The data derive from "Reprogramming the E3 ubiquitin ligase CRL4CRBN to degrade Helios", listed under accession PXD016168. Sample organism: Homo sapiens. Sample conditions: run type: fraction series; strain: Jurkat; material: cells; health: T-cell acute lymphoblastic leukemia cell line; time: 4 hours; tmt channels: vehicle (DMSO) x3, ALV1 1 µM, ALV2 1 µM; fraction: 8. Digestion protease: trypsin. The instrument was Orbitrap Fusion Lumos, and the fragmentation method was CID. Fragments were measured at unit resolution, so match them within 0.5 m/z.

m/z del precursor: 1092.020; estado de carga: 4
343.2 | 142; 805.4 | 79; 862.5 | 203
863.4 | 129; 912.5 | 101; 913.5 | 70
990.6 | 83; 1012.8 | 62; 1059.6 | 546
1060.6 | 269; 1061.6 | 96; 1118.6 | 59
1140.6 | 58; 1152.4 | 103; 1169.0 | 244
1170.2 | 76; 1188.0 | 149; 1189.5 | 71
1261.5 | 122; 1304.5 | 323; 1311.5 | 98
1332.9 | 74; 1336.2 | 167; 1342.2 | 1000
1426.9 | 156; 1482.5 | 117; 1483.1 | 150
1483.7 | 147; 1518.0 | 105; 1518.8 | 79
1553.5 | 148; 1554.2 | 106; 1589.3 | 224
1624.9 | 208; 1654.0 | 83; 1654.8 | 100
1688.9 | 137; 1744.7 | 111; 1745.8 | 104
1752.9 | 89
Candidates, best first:
* [+229.1629]-EPLDDLFPNDEDDPGQGIQQQHSSAAAAAQQGGYEIPAR | 0.90
Molecular formula: C183[13C]4H283N52[15N]O68
Calculated mass: 4364.0421 Da
Cleavages seen: 12 of 38
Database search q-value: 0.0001
Protein's organism: Homo sapiens
Neutral mass: 4364.051 Da
Labelled peaks:
y3	343.2
y7	805.4
y8	862.5
y8+i	863.4
b6	912.5
b6+i	913.5
y9	990.6
y20-NH3(2+)	1012.8
b7	1059.6
b7+i	1060.6
y10	1118.6
y11	1189.5
y26(2+)	1311.5
b25(2+)	1482.5
b26(2+)	1518.0
b27(2+)	1553.5
y32(2+)	1654.0
b13	1744.7
b13+i	1745.8